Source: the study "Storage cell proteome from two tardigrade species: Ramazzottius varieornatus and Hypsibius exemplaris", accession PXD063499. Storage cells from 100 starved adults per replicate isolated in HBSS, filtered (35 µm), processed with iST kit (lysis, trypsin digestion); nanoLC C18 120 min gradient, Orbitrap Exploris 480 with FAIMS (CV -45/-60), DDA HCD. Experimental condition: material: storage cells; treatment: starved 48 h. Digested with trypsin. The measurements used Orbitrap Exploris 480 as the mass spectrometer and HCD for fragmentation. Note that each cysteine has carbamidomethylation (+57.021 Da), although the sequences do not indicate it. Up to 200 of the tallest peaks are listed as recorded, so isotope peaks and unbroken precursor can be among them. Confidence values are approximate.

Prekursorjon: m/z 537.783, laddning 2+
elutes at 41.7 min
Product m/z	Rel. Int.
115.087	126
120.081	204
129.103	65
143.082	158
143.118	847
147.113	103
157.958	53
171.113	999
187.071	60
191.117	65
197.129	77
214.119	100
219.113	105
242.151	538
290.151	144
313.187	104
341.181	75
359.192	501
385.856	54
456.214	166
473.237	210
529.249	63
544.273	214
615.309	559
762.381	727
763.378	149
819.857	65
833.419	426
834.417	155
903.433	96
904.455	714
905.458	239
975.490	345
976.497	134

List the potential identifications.
VAAAFAANPDK
P(correct): 99%

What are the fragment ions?
y1 147.113, y3 359.192, y4 473.237, y5 544.273, y6 615.309, y7 762.381, y8 833.419, y9 904.455, y10 975.490, b2 171.113, b3 242.151, b4 313.187, y1-H2O 129.103, y3-H2O 341.181, y4-NH3 456.214, a2 143.118, internal-AA-CO 115.087, internal-AA 143.082, internal-AF-CO 191.117, internal-AAA 214.119, internal-AF 219.113, internal-AAF 290.151, F immonium 120.081, y7 13C 763.378, y8 13C 834.417, y9 13C 905.458, y10 13C 976.497

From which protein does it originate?
Glycerol-3-phosphate dehydrogenase [NAD(+)] (BV898_11018, A0A1W0WHS5, Hypsibius exemplaris), residues 281 to 291.